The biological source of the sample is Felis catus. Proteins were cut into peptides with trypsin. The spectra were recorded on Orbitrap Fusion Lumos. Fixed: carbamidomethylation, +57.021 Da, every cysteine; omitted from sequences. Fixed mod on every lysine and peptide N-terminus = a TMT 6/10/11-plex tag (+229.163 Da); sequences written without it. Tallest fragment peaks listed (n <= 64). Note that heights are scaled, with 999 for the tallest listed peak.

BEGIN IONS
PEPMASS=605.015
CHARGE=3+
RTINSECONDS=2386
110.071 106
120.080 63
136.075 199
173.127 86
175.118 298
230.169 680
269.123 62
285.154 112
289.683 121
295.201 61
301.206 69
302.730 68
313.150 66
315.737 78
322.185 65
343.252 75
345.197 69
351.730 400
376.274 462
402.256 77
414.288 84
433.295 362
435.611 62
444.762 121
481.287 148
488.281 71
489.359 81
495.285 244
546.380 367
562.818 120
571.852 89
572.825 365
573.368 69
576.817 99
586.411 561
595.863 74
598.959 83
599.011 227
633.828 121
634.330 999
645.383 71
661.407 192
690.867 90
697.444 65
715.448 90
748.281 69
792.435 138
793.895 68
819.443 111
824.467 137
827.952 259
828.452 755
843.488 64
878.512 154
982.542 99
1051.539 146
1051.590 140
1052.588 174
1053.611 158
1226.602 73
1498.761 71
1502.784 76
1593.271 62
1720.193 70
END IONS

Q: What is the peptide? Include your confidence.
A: KDEGTYDLGK 99%

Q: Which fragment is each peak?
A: 376.274 y1 | 433.295 y2 | 546.380 y3 | 661.407 y4 | 824.467 y5 | 982.542 y7 | 1226.602 y9 | 351.730 b2++ | 444.762 b4++ | 495.285 b5++ | 576.817 b6++ | 634.330 b7++ | 690.867 b8++ | 599.011 prec-H2O+++ | 136.075 immonium Y | 230.169 cleaved tag

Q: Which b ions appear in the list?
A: b2, b4, b5, b6, b7 and b8.

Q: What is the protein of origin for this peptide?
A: Syndecan/Neurexin domain-containing protein (SDC4, A0ABI8A6R7), residues 184 to 193.

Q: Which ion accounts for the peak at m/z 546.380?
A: m/z 546.380 is y3: the last 3 residues (LGK), charge 1+.

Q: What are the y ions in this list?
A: y1, y2, y3, y4, y5, y7 and y9.